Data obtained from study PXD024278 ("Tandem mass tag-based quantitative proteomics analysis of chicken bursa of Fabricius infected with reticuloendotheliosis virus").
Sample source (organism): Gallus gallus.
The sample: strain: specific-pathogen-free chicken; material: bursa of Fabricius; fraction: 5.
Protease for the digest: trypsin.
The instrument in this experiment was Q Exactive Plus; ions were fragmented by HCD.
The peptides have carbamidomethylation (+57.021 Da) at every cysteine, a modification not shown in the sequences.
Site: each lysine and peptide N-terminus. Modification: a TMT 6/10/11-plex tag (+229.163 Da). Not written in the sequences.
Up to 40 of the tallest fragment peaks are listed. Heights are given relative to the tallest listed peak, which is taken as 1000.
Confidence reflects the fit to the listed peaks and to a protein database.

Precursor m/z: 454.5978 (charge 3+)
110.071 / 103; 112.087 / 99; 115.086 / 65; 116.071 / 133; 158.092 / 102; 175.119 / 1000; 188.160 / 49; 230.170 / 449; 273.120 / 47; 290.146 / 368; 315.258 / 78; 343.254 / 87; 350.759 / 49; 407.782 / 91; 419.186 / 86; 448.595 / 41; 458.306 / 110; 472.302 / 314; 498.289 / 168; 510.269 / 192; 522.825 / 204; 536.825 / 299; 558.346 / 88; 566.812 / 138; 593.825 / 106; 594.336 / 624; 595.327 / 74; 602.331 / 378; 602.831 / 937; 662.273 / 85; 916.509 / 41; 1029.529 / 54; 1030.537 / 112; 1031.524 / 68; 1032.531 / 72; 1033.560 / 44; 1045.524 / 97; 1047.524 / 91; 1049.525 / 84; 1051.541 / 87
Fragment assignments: 175.119 -> y1 | 290.146 -> y2 | 419.186 -> y3 | 662.273 -> y5 | 510.269 -> y6++ | 343.254 -> b1 | 350.759 -> b2++ | 407.782 -> b3++ | 472.302 -> b4++ | 536.825 -> b5++ | 594.336 -> b6++ | 158.092 -> y1-NH3 | 273.120 -> y2-NH3 | 315.258 -> a1 | 448.595 -> parent-H2O+++ | 112.087 -> R-NH3 immonium | 230.170 -> tag ion
Rank 1: LKNEEDR
Confidence: 70%